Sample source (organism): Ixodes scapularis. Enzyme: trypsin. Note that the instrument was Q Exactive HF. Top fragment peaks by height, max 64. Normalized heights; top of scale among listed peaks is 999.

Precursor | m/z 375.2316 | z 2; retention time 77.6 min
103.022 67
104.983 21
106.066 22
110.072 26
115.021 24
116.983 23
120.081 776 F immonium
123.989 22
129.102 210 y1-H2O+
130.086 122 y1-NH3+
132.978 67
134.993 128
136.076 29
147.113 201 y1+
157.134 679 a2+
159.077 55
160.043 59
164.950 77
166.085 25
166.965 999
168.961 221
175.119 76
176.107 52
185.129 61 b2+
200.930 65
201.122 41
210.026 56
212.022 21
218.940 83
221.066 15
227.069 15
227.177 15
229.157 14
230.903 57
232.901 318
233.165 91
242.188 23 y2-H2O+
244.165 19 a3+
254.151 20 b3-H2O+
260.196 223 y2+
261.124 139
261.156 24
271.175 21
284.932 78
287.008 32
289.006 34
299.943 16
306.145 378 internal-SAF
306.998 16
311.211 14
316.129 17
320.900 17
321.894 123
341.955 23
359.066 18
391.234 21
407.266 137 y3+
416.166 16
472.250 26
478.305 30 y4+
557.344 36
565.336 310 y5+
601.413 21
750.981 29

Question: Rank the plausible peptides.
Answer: ALSAFLK
Conf.: 95%

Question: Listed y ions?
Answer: y1, y2, y3, y4 and y5.